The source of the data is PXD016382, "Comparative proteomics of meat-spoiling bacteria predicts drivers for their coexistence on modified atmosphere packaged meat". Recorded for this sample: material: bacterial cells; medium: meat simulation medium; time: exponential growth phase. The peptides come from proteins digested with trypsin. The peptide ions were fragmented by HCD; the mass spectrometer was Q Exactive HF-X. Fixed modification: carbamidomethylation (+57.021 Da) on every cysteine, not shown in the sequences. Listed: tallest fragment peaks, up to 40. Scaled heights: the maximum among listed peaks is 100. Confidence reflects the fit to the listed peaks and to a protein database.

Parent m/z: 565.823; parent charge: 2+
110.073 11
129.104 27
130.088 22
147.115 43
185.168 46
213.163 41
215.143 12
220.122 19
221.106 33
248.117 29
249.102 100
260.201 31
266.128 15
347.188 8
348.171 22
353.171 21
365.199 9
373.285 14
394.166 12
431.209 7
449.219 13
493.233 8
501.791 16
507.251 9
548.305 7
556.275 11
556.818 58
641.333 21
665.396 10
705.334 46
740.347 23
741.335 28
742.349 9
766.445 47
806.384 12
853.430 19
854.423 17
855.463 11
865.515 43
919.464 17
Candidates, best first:
1. QHVTYEILK [0.99]
Mods: none
Elemental formula: C52H83N13O15
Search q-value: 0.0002
Precursor neutral mass: 1129.631 Da
Assignments:
147.115 → y1+
260.201 → y2+
373.285 → y3+
665.396 → y5+
766.445 → y6+
865.515 → y7+
501.791 → y8++
266.128 → b2+
365.199 → b3+
129.104 → y1-H2O+
130.088 → y1-NH3+
248.117 → b2-H2O+
249.102 → b2-NH3+
347.188 → b3-H2O+
348.171 → b3-NH3+
449.219 → b4-NH3+
740.347 → b6-H2O+
741.335 → b6-NH3+
853.430 → b7-H2O+
854.423 → b7-NH3+
556.818 → precursor-H2O++
394.166 → internal TYE
493.233 → internal VTYE
507.251 → internal TYEI
110.073 → imm. H